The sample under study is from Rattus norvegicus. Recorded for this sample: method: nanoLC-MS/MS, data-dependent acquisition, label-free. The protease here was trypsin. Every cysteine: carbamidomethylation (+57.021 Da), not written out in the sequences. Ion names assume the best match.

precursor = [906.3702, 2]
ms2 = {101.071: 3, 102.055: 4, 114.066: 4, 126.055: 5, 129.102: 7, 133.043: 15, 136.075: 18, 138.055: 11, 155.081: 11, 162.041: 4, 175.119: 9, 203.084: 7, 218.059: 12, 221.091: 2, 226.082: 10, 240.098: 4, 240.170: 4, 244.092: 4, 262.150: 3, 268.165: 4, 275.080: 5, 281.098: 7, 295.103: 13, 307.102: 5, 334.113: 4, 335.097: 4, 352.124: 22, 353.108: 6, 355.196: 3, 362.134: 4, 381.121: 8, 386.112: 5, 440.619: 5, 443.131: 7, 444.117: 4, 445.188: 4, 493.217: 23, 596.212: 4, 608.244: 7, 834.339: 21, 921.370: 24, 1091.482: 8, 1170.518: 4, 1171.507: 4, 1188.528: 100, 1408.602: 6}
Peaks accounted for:
175.119: y1
262.150: y2
493.217: y4
608.244: y5
834.339: y7
921.370: y8
1091.482: y10
1188.528: y11
1408.602: y13
244.092: b2
1170.518: y11-H2O
1171.507: y11-NH3
226.082: b2-H2O
386.112: b3-H2O
443.131: b4-H2O
444.117: b4-NH3
102.055: a1
155.081: int(PG)
218.059: int(CG)
221.091: int(GY)
268.165: int(PGI)
275.080: int(NC)
355.196: int(PGIS)
381.121: int(CGY)
133.043: imm. C(cam)
136.075: imm. Y
Candidate: ENCGYPGISPEDCASR
Estimated confidence: 99%
PTMs: only the fixed ones
Molecular formula: C72H110N22O29S2
Theoretical neutral mass: 1810.7250 Da
Precursor error: +0.4 ppm
Share of listed intensity explained: 72%
Bonds covered: 10 of 15
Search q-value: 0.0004
Species: Rattus norvegicus
Observed mass: 1810.726 Da
Order taken from the database: E1-N2, G4-Y5, G7-I8, P10-E11, C13-A14